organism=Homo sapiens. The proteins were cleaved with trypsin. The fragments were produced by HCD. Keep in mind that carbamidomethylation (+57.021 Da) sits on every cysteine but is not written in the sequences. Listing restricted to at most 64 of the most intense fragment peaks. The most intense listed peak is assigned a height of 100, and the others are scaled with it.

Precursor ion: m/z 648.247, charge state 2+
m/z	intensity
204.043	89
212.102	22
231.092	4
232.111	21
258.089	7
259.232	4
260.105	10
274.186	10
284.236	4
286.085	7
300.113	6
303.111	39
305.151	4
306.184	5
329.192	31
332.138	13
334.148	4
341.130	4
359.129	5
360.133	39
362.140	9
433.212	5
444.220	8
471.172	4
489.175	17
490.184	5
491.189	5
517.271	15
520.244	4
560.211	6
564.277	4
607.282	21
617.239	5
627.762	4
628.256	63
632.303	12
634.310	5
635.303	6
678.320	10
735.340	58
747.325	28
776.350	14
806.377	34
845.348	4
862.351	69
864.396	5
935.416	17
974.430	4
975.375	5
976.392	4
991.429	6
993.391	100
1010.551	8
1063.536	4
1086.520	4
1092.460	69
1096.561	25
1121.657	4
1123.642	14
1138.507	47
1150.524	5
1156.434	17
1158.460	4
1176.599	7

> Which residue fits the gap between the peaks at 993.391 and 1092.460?
Observed difference: 99.069. Matching residue: valine (V). Residue mass: 99.068.

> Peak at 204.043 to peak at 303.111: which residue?
That is a gap of 99.068, so it matches valine (V) (residue mass 99.068).

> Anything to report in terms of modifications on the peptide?
Yes, the peptide carries carbamylation on the N-terminus.

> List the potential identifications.
  (carb)-CVMDDDNEVR, probability 90%

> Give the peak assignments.
y2 +VR (274.186); y4 +NE (517.271); y5 +D (632.303); y6 +D (747.325); y7 +D (862.351); y8 +M (993.391); y9 +V (1092.460); b1 +(carb)-C (204.043); b2 +V (303.111); y8-H2O (975.375)

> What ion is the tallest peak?
The identity of the m/z 993.391 peak is y8: the last 8 residues (MDDDNEVR), charge 1+.